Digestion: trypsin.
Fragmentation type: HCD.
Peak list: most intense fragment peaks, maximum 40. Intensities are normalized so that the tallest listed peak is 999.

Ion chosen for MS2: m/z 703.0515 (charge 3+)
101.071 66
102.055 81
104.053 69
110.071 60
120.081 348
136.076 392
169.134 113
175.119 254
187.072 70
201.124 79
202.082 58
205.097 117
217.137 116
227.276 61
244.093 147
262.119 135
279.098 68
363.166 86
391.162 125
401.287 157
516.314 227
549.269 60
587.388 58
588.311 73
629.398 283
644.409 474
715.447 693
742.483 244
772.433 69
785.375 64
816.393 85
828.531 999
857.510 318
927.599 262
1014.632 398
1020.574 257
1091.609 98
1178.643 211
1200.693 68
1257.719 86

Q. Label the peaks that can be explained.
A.
y1 +R	175.119
y3 +LL	401.287
y4 +D	516.314
y5 +L	629.398
y6 +L	742.483
y7 +D	857.510
y8 +Y	1020.574
y9 +A	1091.609
y10 +S	1178.643
b8	816.393
a2	217.137
internal-DGA	244.093
imm. Q	101.071
imm. M	104.053
imm. Y	136.076

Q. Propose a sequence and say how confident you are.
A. LMSLQDGAISAYDLLDLLR (0.90)

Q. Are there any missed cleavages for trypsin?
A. No missed sites.